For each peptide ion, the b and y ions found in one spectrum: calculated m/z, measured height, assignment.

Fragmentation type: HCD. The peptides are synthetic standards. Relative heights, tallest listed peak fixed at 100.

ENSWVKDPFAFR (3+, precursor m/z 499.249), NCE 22
175.1190 | 3 y1;
197.1159 | 2 y3^2+;
244.0928 | 9 b2;
270.6501 | 2 y4^2+;
319.1765 | 69 y5^2+;
322.1874 | 19 y2;
331.1248 | 3 b3;
376.6899 | 7 y6^2+;
393.2245 | 100 y3;
430.2009 | 3 b7^2+;
440.7374 | 53 y7^2+;
478.7273 | 1 b8^2+;
490.2716 | 67 y8^2+;
517.2042 | 1 b4;
540.2929 | 29 y4;
552.2615 | 1 b9^2+;
583.3113 | 29 y9^2+;
626.8273 | 54 y10^2+;
637.3456 | 38 y5;
683.8488 | 7 y11^2+;
752.3726 | 10 y6;
859.3945 | 5 b7;
880.4676 | 1 y7

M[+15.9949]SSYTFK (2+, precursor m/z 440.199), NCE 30
147.1128 | 77 y1;
235.0747 | 24 b2;
279.6497 | 15 y4^2+;
294.1812 | 94 y2;
322.1067 | 4 b3;
395.2289 | 94 y3;
558.2922 | 100 y4;
645.3243 | 82 y5;
732.3563 | 71 y6

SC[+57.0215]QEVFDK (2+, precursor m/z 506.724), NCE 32
147.1128 | 41 y1;
248.0699 | 82 b2;
262.1397 | 69 y2;
376.1285 | 13 b3;
383.1925 | 2 y6^2+;
409.2082 | 100 y3;
463.2078 | 32 y7^2+;
505.1711 | 20 b4;
508.2766 | 54 y4;
604.2396 | 4 b5;
637.3192 | 59 y5;
765.3777 | 90 y6;
925.4084 | 7 y7